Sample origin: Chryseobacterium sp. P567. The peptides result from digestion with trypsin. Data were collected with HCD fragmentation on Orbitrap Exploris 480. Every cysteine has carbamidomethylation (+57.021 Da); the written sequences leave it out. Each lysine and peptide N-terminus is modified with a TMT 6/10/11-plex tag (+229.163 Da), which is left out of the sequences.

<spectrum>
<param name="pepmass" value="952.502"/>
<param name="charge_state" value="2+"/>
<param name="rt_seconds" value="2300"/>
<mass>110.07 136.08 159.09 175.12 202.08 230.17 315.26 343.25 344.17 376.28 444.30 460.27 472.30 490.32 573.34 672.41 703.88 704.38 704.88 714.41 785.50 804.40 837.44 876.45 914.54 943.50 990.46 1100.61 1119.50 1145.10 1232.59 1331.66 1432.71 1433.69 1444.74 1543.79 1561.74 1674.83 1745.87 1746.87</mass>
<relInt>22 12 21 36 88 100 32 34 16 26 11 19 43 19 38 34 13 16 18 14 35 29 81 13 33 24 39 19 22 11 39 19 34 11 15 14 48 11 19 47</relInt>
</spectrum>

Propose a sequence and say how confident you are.
IETVLEGESQEVWR
Conf.: confident

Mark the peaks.
* 230.17 = intact tag
* 1561.74 = y13
* 472.30 = b2
* 990.46 = y8
* 1232.59 = y10
* 573.34 = b3
* 175.12 = y1
* 785.50 = b5
* 1432.71 = y12
* 343.25 = b1
* 672.41 = b4
* 914.54 = b6
* 315.26 = a1
* 804.40 = y6
* 943.50 = precursor-H2O++
* 1119.50 = y9
* 159.09 = imm(W)
* 460.27 = y3
* 1100.61 = b8
* 1331.66 = y11
* 344.17 = y2-NH3
* 1444.74 = b11
* 1543.79 = b12
* 444.30 = a2

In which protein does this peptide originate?
Bacillithiol biosynthesis deacetylase BshB1 (bshB1, A0A411DHX9, Chryseobacterium indologenes), residues 131 to 144.

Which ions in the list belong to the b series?
b1, b2, b3, b4, b5, b6, b8, b11 and b12.

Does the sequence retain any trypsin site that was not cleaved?
None.